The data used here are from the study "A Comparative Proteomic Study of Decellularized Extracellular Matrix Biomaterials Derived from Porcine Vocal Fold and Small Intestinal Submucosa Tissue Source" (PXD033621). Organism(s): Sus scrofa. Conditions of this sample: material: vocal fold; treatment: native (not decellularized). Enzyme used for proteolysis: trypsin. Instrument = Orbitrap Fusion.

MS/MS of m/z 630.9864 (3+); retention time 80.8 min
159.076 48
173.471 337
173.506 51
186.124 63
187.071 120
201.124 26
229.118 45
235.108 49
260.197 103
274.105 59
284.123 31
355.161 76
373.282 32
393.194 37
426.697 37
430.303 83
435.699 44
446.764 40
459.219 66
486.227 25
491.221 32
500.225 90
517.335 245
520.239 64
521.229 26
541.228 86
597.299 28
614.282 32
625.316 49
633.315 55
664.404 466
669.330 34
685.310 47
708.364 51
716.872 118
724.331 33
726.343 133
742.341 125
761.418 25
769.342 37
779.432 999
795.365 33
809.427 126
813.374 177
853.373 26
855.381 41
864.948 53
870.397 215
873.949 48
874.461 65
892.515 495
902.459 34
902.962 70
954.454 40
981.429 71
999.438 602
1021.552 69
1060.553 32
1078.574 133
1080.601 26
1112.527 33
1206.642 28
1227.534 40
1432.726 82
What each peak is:
GE-CO internal 159.076
GK internal 186.124
GE internal 187.071
LD-CO internal 201.124
LD internal 229.118
FS internal 235.108
y2 260.197
b3 274.105
PEG internal 284.123
PEGA internal 355.161
y3 373.282
b10-H2O^2 426.697
y4 430.303
b10^2 435.699
y8^2 446.764
b5 459.219
b11-H2O^2 491.221
b11^2 500.225
y5 517.335
PEGAGE internal 541.228
b13^2 614.282
prec-NH3^3 625.316
y6 664.404
b7 685.310
y14-NH3^2 708.364
y14^2 716.872
b8-H2O 724.331
b8 742.341
y7-H2O 761.418
y7 779.432
b9-H2O 795.365
y16^2 809.427
b9 813.374
b10-NH3 853.373
y17-H2O^2 864.948
b10 870.397
y17^2 873.949
y8 892.515
y18^2 902.459
y18^2 isotope 902.962
b11-H2O 981.429
b11 999.438
y9 1021.552
y10-H2O 1060.553
y10 1078.574
b12 1112.527
y12 1206.642
b13 1227.534
y14 1432.726
Best hit: SGEGKPEGAGELDFSGLLK
Certainty: confident
Molecular formula: C82H131N21O30 | Monoisotopic mass: 1889.9371 Da | Precursor error: +0.2 ppm | Explained intensity: 85% | Bonds covered: 15 of 18 | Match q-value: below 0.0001 | Precursor neutral mass: 1889.937 Da | Order not fixed by the main ion series: G4-K5, P6-E7, L18-K19